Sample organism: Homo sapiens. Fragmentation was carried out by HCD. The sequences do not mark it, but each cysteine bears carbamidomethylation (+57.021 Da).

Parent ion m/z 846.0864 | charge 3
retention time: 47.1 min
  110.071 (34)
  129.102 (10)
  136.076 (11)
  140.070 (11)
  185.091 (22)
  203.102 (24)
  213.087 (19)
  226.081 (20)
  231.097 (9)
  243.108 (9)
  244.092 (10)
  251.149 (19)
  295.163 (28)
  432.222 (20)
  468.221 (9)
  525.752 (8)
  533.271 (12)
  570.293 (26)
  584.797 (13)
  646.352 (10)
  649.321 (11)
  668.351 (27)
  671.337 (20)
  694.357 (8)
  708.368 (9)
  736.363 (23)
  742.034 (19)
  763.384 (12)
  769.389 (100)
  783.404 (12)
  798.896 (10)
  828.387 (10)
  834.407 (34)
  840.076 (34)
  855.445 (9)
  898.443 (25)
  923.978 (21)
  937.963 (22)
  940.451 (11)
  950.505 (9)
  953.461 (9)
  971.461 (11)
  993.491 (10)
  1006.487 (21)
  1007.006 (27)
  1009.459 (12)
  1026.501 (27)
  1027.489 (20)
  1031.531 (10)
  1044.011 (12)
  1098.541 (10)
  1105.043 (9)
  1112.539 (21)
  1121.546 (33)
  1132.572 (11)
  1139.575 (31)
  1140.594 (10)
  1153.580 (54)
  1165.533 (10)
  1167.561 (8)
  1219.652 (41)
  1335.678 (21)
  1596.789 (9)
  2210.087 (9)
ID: ETPFSQHLSSSPVLQDHLTHLY (99%)
Mods: none
Molecular formula: C114H170N30O36
Calculated mass: 2535.2394 Da
Precursor mass error: -0.8 ppm
Share of listed intensity explained: 62%
Ion assignments: y2 (295.163), y3 (432.222), y4 (533.271), y5 (646.352), y6 (783.404), y7 (898.443), y8 (1026.501), y9 (1139.575), y9++ (570.293), y11++ (668.351), y14 (1596.789), y14++ (798.896), y15++ (855.445), y16++ (923.978), y18++ (1031.531), y19++ (1105.043), y20++ (1153.580), y20+++ (769.389), b2 (231.097), b8 (940.451), b9 (1027.489), b20++ (1121.546), b2-H2O (213.087), b9-H2O (1009.459), b18-H2O++ (993.491), b19-H2O++ (1044.011), b20-H2O++ (1112.539), a2 (203.102), prec-H2O+++ (840.076), int. SP (185.091), int. QD (244.092), int. HL (251.149), immonium H (110.071), immonium Y (136.076)